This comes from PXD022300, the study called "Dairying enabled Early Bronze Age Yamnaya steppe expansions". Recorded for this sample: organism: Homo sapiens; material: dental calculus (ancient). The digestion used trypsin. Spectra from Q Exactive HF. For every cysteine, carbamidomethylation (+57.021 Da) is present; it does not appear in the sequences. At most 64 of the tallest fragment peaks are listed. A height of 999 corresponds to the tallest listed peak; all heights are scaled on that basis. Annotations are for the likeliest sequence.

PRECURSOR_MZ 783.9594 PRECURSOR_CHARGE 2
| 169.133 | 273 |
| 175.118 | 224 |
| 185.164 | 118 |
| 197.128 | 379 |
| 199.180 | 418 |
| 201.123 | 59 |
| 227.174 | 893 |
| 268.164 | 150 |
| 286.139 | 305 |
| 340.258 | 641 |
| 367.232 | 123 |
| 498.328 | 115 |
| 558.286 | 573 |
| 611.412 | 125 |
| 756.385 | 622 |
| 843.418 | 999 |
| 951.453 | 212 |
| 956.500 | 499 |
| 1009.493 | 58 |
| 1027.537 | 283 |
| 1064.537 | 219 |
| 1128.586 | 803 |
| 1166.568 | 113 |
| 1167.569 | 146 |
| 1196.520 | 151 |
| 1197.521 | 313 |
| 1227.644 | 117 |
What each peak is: 558.29: y6, 756.39: y8, 843.42: y9, 956.50: y10, 1027.54: y11, 1128.59: y12, 1227.64: y13, 227.17: b2, 340.26: b3, 611.41: b6, 199.18: a2, 201.12: int. VT, 286.14: int. SPT
Sequence: LILVTAISPTPAGEGK
Certainty: firm, 99%
PTMs: none; Elemental formula: C71H123N17O22; Theoretical neutral mass: 1565.9029 Da; Precursor mass error: +0.9 ppm; Matched intensity: 71%; Cleavages seen: 8 of 15; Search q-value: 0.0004; Residues the ladder does not order: P9-T10, P11-K16